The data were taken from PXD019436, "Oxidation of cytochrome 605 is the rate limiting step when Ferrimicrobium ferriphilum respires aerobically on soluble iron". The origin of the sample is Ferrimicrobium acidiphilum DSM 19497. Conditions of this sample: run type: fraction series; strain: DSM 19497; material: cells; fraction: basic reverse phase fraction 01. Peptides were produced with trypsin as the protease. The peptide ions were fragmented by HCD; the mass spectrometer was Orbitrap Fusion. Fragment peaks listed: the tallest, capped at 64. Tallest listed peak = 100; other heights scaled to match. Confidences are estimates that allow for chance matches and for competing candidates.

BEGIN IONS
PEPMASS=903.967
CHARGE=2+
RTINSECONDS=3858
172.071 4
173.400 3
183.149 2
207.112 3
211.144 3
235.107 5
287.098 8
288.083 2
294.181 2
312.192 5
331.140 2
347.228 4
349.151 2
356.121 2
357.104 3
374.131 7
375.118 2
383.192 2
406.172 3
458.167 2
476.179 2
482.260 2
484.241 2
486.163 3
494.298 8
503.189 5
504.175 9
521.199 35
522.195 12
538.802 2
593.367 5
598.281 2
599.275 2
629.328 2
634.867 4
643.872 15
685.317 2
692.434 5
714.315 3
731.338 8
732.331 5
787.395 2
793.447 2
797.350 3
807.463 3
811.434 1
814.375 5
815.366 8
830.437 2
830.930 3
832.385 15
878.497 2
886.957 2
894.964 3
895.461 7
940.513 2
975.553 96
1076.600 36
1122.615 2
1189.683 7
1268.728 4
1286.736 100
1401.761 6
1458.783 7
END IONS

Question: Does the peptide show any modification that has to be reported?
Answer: Negative.

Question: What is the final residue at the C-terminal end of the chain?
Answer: Lysine, i.e. K.

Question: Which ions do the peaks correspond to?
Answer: 1286.74 (y12) | 975.55 (y9) | 1076.60 (y10) | 521.20 (b5) | 832.39 (b8) | 643.87 (y12^2) | 504.18 (b5-NH3) | 494.30 (y4) | 731.34 (b7) | 287.10 (internal NGD) | 1189.68 (y11) | 895.46 (precursor-NH3^2) | 1458.78 (y14) | 374.13 (internal SNGD) | 1401.76 (y13) | 312.19 (internal PLT) | 814.38 (b8-H2O) | 503.19 (b5-H2O) | 692.43 (y6) | 593.37 (y5) | 235.11 (b2) | 172.07 (internal NG) | 347.23 (y3) | 634.87 (y12-H2O^2) | 1268.73 (y12-H2O) | 406.17 (b4) | 211.14 (internal PL) | 894.96 (precursor-H2O^2) | 207.11 (a2) | 714.32 (b7-NH3) | 807.46 (y7) | 183.15 (internal PL-CO) | 482.26 (internal PADVV) | 294.18 (internal PLT-H2O) | 878.50 (y8) | 629.33 (internal PADVVF) | 830.44 (y16^2) | 383.19 (internal GDPL) | 331.14 (b3-H2O) | 349.15 (b3) | 538.80 (y10^2)

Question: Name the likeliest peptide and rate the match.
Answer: FSNGDPLTPADVVFSLK [very strong]

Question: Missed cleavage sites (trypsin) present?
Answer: It has none.

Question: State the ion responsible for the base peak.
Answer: The signal at m/z 1286.736 is annotated y12: the last 12 residues (PLTPADVVFSLK), charge 1+.

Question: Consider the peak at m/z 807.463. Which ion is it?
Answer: m/z 807.463: y7, the last 7 residues (DVVFSLK), charge 1+.